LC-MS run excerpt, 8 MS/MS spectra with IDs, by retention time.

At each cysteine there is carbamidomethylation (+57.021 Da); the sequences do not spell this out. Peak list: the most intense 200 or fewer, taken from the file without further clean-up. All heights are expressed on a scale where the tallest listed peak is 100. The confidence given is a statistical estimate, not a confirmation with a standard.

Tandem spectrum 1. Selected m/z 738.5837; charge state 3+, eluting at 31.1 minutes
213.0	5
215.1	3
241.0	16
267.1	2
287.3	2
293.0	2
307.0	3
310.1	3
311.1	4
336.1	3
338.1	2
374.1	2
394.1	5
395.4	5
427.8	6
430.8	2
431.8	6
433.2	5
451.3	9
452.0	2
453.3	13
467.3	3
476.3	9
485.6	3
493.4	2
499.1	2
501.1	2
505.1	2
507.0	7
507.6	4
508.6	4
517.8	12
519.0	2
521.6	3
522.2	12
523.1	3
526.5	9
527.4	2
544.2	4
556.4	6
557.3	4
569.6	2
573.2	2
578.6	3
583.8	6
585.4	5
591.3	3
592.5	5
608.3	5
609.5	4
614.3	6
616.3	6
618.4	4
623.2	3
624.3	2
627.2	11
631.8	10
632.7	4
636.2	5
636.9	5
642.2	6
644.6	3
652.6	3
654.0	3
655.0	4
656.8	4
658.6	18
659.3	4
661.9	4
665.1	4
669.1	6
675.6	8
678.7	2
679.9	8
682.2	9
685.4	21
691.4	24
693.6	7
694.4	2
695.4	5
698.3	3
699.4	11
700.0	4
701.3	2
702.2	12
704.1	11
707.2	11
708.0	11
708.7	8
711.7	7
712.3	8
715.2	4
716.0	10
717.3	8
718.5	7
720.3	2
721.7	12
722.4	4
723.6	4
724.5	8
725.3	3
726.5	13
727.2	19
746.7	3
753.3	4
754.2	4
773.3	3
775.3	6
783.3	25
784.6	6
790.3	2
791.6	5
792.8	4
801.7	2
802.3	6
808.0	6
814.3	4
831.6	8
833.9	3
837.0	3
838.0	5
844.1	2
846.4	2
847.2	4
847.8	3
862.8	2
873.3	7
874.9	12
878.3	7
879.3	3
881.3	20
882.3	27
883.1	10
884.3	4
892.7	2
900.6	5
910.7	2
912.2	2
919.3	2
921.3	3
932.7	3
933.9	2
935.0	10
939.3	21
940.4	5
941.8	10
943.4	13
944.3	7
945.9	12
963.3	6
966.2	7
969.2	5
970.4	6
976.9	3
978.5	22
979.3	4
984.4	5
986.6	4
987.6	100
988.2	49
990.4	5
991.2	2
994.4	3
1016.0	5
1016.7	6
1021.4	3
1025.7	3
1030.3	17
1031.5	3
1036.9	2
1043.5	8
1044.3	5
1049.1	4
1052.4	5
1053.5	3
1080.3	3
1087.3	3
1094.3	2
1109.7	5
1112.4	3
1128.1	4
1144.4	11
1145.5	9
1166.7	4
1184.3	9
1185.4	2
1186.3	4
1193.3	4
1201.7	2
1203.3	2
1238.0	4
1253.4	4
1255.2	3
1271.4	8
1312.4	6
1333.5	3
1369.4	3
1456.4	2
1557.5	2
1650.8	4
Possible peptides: {"M(+15.99)DPDCSCSTGGSCTCAGSCK": 0.98}
Chemical formula: C78H128N26O37S6 | Intensity explained: 17% | Backbone bonds with an ion: 11 of 19 | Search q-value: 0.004 | Residues the ladder does not order: M1-C7, S8-T9, C19-K20
Identified fragments: y2 = 307.0; y3 = 394.1; y4-H2O = 433.2; y4 = 451.3; y5 = 522.2; y5 isotope = 523.1; b12-H2O^2 = 627.2; y6 = 682.2; b13-H2O^2 = 707.2; b13^2 = 716.0; y7 = 783.3; b7 = 882.3; b7 isotope = 883.1; y8 = 943.4; y8 isotope = 944.3; y9 = 1030.3; y9 isotope = 1031.5; y10 = 1087.3; y11 = 1144.4; y11 isotope = 1145.5; b11 = 1184.3; b11 isotope = 1185.4; b12 = 1271.4

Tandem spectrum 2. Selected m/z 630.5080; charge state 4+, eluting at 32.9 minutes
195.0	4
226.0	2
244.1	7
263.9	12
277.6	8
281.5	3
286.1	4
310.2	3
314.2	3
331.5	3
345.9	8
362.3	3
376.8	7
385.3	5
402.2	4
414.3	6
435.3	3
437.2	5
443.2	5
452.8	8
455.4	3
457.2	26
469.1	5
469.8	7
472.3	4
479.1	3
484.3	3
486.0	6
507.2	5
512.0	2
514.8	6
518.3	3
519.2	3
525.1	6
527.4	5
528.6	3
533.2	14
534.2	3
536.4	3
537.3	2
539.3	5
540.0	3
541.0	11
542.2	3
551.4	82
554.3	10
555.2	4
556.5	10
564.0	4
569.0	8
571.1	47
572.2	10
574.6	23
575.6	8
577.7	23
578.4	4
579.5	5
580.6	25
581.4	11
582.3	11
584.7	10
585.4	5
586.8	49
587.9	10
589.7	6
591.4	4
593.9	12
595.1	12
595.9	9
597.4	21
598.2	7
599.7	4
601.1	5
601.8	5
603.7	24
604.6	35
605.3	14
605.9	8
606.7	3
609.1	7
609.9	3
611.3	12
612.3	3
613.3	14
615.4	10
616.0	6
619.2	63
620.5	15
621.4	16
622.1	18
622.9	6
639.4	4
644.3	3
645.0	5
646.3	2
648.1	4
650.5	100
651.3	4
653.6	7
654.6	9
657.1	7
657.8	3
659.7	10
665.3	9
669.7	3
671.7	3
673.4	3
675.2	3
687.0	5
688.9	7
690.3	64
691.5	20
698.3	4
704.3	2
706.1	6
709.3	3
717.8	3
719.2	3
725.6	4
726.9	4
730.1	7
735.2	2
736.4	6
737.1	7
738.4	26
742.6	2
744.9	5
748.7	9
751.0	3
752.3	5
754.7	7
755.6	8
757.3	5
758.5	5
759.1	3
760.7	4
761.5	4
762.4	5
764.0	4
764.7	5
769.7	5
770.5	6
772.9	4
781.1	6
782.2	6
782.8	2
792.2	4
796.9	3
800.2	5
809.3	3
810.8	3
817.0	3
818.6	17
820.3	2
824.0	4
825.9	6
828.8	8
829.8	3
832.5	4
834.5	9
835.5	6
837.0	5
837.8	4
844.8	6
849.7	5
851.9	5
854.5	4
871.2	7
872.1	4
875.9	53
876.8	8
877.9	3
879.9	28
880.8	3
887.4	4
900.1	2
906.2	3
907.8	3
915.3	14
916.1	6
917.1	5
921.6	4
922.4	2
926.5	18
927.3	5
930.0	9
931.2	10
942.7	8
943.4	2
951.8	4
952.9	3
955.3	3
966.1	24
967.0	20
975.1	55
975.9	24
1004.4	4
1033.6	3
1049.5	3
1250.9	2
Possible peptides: {"CKGPQPTDCCHEQCAAGCTGPK": 0.99}
Chemical formula: C97H155N33O36S5 | Intensity explained: 31% | Backbone bonds with an ion: 10 of 21 | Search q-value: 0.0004 | Residues the ladder does not order: C1-Q5, C10-C14, G17-C18, T19-G20, P21-K22
Identified fragments: y2 = 244.1; y4 = 402.2; b5 = 571.1; b5 isotope = 572.2; b14^3 = 586.8; y6 = 619.2; y17^3 = 650.5; y7 = 690.3; y7 isotope = 691.5; y13^2 = 738.4; y14^2 = 818.6; y15^2 = 875.9; b14^2 = 879.9; b15^2 = 915.3; y16^2 = 926.5; y17^2 = 975.1

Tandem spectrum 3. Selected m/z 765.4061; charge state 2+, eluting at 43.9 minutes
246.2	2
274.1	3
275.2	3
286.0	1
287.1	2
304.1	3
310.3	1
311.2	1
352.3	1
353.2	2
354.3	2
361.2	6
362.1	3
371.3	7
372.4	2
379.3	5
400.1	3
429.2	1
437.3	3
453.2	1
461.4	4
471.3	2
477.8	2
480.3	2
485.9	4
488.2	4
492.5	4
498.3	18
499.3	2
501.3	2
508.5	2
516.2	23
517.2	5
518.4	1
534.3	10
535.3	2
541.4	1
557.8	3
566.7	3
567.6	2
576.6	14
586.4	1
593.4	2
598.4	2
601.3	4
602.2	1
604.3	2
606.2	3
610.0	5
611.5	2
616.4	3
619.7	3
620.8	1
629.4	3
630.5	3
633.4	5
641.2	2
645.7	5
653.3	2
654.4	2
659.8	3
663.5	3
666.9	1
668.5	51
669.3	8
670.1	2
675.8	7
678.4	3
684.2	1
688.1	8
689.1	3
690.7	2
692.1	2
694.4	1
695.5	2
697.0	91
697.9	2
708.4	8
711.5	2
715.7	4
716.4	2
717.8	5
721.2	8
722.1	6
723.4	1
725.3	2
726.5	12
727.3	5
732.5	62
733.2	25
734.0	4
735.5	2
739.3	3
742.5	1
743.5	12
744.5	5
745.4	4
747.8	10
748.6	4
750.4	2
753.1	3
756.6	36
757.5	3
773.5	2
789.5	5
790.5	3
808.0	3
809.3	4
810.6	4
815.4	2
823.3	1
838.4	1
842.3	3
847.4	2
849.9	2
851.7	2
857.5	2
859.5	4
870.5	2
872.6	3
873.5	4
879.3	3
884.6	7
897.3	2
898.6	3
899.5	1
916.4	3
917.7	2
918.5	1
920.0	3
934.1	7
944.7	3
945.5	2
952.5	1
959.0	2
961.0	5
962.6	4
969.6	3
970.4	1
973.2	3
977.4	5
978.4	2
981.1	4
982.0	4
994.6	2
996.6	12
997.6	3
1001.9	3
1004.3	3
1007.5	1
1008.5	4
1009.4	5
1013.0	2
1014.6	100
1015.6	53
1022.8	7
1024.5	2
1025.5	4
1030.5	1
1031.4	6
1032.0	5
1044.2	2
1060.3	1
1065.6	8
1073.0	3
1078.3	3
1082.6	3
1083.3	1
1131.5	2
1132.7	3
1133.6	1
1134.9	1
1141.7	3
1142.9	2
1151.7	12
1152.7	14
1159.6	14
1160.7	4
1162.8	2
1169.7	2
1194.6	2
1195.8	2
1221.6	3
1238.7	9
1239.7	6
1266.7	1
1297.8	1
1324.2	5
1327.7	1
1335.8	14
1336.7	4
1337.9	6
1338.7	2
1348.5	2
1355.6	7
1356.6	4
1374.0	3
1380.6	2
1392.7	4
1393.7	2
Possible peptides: {"HGPSHPQGVVYPVR": 0.99}
Chemical formula: C69H104N22O18 | Intensity explained: 51% | Backbone bonds with an ion: 10 of 13 | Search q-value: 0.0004 | Residues the ladder does not order: P6-Q7, P12-R14
Identified fragments: y3-NH3 = 354.3; b4-H2O = 361.2; y3 = 371.3; y3 isotope = 372.4; b4 = 379.3; b5-H2O = 498.3; b5-H2O isotope = 499.3; b5 = 516.2; b5 isotope = 517.2; y4 = 534.3; y4 isotope = 535.3; y10^2 = 576.6; y5-NH3 = 616.4; y5 = 633.4; y12^2 = 668.5; y13^2 = 697.0; y6 = 732.5; prec-H2O^2 = 756.6; y7 = 789.5; b10 = 996.6; y9 = 1014.6; y9 isotope = 1015.6; b11-H2O = 1141.7; b11-H2O isotope = 1142.9; y10 = 1151.7; b11 = 1159.6; b11 isotope = 1160.7; y11 = 1238.7; y12 = 1335.8; y12 isotope = 1336.7

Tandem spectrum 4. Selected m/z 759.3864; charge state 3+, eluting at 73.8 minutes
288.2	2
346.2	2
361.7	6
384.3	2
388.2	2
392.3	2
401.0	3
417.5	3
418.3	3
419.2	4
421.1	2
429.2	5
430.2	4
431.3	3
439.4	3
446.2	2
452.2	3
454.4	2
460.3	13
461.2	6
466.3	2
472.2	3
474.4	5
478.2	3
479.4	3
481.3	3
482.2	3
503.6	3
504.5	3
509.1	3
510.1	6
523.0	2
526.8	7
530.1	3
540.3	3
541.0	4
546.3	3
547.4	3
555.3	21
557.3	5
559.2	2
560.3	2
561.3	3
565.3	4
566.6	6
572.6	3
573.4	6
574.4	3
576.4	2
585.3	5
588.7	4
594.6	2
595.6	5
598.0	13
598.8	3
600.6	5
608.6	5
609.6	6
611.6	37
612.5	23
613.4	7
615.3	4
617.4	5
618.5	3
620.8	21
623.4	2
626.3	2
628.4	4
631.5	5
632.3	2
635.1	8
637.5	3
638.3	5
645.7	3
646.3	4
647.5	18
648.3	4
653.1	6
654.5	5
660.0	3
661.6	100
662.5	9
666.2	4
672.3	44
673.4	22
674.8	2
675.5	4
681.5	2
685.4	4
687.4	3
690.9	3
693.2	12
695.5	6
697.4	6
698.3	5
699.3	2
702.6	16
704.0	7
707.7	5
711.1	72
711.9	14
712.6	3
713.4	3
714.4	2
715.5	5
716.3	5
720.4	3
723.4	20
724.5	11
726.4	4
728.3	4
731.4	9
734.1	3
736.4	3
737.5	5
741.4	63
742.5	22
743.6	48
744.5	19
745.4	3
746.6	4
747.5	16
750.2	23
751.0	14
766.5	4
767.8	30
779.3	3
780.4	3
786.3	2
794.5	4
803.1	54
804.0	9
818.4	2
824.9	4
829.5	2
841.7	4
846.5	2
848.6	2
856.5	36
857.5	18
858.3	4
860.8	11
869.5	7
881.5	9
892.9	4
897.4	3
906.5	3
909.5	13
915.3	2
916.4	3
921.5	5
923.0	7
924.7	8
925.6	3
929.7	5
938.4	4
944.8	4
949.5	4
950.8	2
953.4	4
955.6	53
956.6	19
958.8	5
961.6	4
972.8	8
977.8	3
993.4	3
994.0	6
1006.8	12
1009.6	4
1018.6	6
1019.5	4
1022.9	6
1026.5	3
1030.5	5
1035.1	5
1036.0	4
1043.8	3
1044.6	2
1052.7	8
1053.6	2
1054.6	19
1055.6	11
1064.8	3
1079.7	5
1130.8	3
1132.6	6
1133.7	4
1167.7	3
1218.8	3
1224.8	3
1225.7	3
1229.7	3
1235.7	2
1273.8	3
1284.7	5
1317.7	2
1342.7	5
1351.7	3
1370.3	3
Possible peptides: {"SGFHQAASEHGLVVIAPDTSPR": 0.99}
Chemical formula: C99H154N30O32 | Intensity explained: 42% | Backbone bonds with an ion: 11 of 21 | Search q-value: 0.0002 | From protein: S-formylglutathione hydrolase (ESD, A0A8C0P9F0) | Position in protein: 74-95 | Residues the ladder does not order: S1-H4, A7-H10, P17-D18, T19-R22
Identified fragments: b4 = 429.2; y4 = 460.3; y4 isotope = 461.2; b11^2 = 555.3; b12^2 = 611.6; b6 = 628.4; b13^2 = 661.6; y6 = 672.3; y6 isotope = 673.4; b14^2 = 711.1; y7 = 743.6; y7 isotope = 744.5; b15^2 = 767.8; b16^2 = 803.1; y8 = 856.5; y8 isotope = 857.5; y17^2 = 860.8; b18^2 = 909.5; y18^2 = 924.7; y9 = 955.6; y9 isotope = 956.6; y10 = 1054.6; y10 isotope = 1055.6; y12 = 1224.8

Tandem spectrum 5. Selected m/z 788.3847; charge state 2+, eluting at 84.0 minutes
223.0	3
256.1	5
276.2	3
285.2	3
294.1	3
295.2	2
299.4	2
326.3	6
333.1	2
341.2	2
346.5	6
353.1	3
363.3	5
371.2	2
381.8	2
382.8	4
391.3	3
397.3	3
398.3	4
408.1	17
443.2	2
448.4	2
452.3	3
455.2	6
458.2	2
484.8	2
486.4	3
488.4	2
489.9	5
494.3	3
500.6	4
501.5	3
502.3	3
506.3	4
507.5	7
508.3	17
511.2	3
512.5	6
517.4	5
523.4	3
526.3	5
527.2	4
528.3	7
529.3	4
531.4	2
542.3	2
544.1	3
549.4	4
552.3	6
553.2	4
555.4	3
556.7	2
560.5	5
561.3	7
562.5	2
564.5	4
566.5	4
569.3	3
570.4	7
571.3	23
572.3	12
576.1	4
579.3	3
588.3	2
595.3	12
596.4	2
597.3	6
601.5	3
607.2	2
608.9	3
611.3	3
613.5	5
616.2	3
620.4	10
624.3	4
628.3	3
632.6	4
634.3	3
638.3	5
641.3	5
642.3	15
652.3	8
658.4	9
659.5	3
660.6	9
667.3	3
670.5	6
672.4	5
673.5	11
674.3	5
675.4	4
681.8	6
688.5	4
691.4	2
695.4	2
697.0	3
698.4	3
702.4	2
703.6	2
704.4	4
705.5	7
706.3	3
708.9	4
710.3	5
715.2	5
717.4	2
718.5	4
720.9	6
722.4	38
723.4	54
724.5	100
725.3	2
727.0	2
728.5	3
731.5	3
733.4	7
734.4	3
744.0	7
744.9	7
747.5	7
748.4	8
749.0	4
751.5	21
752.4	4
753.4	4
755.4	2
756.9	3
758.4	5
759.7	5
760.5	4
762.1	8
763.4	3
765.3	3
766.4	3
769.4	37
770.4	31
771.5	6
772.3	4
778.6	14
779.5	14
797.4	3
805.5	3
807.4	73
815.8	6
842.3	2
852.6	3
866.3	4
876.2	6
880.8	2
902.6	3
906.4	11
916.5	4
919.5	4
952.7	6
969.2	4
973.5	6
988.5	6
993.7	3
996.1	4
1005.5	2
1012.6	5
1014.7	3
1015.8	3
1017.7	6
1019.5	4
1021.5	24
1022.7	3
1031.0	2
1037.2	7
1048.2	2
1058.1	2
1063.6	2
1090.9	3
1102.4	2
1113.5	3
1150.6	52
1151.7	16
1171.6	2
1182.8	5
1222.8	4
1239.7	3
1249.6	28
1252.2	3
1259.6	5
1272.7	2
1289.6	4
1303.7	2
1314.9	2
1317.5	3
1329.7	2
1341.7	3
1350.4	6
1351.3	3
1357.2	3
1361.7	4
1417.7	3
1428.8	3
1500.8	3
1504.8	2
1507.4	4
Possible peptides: {"GPATVEDVPSAFEEK": 0.98}
Chemical formula: C69H106N16O26 | Intensity explained: 24% | Backbone bonds with an ion: 9 of 14 | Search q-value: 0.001 | Residues the ladder does not order: G1-T4, S10-A11, E14-K15
Identified fragments: y2 = 276.2; b5-H2O = 408.1; y4 = 552.3; b6 = 555.4; a7 = 642.3; b7-H2O = 652.3; y6 = 710.3; b8 = 769.4; prec-H2O^2 = 779.5; y7 = 807.4; y8 = 906.4; y9 = 1021.5; y10 = 1150.6; y10 isotope = 1151.7; b12 = 1171.6; y11 = 1249.6; y14-H2O = 1500.8

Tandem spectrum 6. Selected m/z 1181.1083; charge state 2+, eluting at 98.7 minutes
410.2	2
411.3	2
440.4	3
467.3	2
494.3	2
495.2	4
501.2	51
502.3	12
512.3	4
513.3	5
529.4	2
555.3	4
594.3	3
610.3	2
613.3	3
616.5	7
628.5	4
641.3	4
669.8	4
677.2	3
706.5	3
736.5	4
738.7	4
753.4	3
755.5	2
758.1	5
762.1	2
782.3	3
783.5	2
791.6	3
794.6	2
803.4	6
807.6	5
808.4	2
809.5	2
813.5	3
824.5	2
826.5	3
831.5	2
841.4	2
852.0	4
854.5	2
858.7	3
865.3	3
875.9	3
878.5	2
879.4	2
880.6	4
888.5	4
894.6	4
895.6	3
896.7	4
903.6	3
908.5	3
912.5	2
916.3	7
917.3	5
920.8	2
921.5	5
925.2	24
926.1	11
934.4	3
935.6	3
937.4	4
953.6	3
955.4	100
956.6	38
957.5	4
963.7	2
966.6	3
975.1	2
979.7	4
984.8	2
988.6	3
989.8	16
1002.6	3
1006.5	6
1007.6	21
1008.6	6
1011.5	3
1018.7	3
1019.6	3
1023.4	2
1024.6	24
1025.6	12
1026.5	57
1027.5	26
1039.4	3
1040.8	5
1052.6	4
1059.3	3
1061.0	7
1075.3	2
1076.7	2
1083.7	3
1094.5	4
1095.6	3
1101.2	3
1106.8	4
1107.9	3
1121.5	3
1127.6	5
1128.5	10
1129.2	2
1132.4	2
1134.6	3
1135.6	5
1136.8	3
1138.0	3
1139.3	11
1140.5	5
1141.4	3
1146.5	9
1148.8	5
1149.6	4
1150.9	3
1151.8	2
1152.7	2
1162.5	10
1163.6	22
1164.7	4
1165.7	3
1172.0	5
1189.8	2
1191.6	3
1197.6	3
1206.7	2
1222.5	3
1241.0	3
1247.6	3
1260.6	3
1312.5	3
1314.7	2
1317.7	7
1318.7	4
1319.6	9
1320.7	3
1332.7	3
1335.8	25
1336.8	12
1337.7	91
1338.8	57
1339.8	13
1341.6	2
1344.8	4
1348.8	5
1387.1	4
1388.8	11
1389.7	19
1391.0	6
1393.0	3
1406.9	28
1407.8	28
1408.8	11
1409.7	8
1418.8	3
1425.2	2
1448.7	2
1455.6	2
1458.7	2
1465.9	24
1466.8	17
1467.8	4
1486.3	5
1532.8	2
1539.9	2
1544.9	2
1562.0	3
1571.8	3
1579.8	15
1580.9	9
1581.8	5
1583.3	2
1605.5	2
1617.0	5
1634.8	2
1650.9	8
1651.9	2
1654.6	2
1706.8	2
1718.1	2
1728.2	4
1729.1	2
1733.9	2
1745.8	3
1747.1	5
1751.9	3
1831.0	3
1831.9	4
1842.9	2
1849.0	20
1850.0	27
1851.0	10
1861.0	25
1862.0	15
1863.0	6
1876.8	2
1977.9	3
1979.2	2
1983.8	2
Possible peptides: {"GLAAAEPTANGAPTLAPLEDPGATR": 0.99}
Chemical formula: C101H165N29O36 | Intensity explained: 60% | Backbone bonds with an ion: 13 of 24 | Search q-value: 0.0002 | From protein: Amino acid transporter (SLC1A5, K7ZSN9) | Position in protein: 12-36 | Residues the ladder does not order: G1-A5, P13-L15, P17-L18, P21-R25
Identified fragments: b6-H2O = 495.2; y5 = 501.2; y5 isotope = 502.3; b6 = 513.3; b7 = 610.3; y6 = 616.5; b10-H2O = 878.5; y19^2 = 925.2; b11 = 953.6; y9 = 955.4; y9 isotope = 956.6; y20^2 = 989.8; b12-H2O = 1006.5; b12-NH3 = 1007.6; b12 = 1024.6; b12 isotope = 1025.6; y10 = 1026.5; y10 isotope = 1027.5; b15-H2O = 1317.7; y13-H2O = 1319.6; b15 = 1335.8; b15 isotope = 1336.8; y13 = 1337.7; y13 isotope = 1338.8; b16-H2O = 1388.8; b16-NH3 = 1389.7; b16 = 1406.9; b16 isotope = 1407.8; y15-NH3 = 1448.7; y15 = 1465.9; y15 isotope = 1466.8; y16 = 1579.8; y16 isotope = 1580.9; b18 = 1617.0; y17 = 1650.9; y17 isotope = 1651.9; y18 = 1751.9; y19-H2O = 1831.0; y19 = 1849.0; y19 isotope = 1850.0; b20 = 1861.0; b20 isotope = 1862.0

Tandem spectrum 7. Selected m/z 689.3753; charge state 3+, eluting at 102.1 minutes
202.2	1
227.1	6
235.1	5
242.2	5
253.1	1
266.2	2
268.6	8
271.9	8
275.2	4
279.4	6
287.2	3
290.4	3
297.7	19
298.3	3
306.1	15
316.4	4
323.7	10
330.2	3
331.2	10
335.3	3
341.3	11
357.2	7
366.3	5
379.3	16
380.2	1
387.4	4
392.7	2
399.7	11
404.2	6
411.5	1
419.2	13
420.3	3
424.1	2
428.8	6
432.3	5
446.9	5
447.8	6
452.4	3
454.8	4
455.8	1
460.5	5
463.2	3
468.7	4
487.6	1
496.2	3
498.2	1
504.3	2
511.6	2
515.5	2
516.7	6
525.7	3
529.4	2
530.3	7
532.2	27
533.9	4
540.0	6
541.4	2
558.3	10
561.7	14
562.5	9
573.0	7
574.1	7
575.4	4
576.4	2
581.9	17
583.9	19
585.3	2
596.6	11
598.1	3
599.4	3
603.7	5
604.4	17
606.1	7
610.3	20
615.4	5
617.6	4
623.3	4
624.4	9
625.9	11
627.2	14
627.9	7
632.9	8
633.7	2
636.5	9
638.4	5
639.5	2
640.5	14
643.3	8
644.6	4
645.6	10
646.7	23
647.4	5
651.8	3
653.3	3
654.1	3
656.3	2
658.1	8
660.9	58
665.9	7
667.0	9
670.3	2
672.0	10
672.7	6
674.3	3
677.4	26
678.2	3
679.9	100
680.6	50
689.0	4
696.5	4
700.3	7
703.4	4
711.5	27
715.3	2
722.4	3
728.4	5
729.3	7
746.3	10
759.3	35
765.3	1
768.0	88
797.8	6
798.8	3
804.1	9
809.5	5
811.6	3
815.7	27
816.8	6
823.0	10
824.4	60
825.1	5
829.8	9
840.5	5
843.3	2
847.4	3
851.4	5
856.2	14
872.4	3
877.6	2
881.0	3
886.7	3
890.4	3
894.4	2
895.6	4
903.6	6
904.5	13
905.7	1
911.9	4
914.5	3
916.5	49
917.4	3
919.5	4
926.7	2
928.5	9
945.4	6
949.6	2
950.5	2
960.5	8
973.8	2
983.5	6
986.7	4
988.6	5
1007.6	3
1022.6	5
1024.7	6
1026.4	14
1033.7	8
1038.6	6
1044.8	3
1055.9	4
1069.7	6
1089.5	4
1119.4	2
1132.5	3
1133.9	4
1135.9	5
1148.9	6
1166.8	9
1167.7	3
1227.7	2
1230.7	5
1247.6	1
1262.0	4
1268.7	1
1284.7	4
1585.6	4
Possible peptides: {"AYALILTTGNAGHPSPDVLR": 0.99}
Chemical formula: C92H148N26O28 | Intensity explained: 32% | Backbone bonds with an ion: 11 of 19 | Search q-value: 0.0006 | Residues the ladder does not order: A1-Y2, N10-A11, G12-S15, P16-D17, V18-R20
Identified fragments: b2 = 235.1; b3 = 306.1; y3 = 387.4; b4 = 419.2; b4 isotope = 420.3; b5 = 532.2; y11^2 = 581.9; y5 = 599.4; y12^2 = 610.3; b6 = 645.6; y13^2 = 660.9; y14^2 = 711.5; b7 = 746.3; y15-H2O^2 or y15-NH3^2 = 759.3; y15^2 = 768.0; y16-H2O^2 = 815.7; y16^2 = 824.4; b8 = 847.4; b9 = 904.5; y18^2 = 916.5; b11 = 1089.5

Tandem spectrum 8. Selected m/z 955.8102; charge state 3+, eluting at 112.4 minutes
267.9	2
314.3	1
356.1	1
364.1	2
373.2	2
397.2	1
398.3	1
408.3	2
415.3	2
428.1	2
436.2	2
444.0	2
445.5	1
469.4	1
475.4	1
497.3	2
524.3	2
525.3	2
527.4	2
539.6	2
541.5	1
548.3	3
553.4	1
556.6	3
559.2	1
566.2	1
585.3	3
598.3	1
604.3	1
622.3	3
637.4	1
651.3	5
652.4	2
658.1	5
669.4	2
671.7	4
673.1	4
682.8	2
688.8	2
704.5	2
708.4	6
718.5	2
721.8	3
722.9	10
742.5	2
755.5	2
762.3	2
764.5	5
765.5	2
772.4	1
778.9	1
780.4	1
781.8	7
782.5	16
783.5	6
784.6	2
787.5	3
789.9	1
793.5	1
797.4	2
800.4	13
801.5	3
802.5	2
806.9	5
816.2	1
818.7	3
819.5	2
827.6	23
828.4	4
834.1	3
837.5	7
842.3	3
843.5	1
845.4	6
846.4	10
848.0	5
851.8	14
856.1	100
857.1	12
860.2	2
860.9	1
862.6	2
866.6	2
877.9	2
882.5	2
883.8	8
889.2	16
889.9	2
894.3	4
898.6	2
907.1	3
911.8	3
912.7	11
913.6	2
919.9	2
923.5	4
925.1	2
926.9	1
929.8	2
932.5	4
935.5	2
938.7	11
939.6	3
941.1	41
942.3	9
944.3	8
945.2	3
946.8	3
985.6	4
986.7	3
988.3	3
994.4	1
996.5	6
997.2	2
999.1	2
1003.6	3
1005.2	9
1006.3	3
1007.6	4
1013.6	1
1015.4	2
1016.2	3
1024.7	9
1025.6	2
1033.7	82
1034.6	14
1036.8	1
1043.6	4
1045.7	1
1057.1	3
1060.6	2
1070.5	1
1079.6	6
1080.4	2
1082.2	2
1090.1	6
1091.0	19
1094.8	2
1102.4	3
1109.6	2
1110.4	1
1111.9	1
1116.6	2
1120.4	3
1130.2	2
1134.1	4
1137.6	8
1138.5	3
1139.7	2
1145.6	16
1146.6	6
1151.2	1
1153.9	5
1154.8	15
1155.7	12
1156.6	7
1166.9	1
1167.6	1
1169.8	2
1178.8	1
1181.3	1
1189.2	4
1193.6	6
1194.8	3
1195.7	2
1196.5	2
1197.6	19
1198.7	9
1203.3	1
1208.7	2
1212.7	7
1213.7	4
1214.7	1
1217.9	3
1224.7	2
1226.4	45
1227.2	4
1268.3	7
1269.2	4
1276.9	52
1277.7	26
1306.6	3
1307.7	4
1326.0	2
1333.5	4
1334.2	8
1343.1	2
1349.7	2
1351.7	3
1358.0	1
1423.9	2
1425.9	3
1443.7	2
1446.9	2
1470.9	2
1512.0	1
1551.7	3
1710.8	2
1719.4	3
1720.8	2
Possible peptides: {"EAITGSQLGQGIGPIHLNEIECTGNEK": 0.99}
Chemical formula: C120H197N35O44S | Intensity explained: 47% | Backbone bonds with an ion: 17 of 26 | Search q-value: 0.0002 | Residues the ladder does not order: E1-A2, S6-Q7, P14-I15, N18-I20, T23-K27
Identified fragments: y5 = 548.3; b7-H2O = 669.4; y6 = 708.4; b8-H2O = 782.5; b8 = 800.4; b8 isotope = 801.5; y14^2 = 827.6; y7 = 837.5; y24^3 = 851.8; y15^2 = 856.1; y25^3 = 889.2; y16^2 = 912.7; y17^2 = 941.1; b10 = 985.6; y18^2 = 1005.2; y19-H2O^2 or b11-H2O = 1024.7; y19^2 = 1033.7; y20^2 = 1090.1; b12-H2O = 1137.6; y10 = 1193.6; y10 isotope = 1194.8; y22^2 = 1197.6; b13 = 1212.7; b13 isotope = 1213.7; y23^2 = 1226.4; y24^2 = 1276.9; y11 = 1306.6; y12 = 1443.7

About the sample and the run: The sample is from Canis lupus familiaris. The study asks how the exocyst subunit Exoc5, needed for ciliogenesis, affects the number and protein content of extracellular vesicles released by kidney tubule (MDCK) cells. Vesicles from control, Exoc5 knockdown and EXOC5 overexpressing MDCK cells, each in triplicate, were analysed by shotgun proteomics. Sample details: strain: MDCK; material: extracellular vesicles from conditioned medium; medium: MEM with 5% exosome-depleted FBS; extract: ultracentrifugation pellet, tryptic digest. Enzymatic digestion was performed using trypsin. Run on LTQ Orbitrap Elite. The fragment scans are low resolution (about ±0.5 m/z).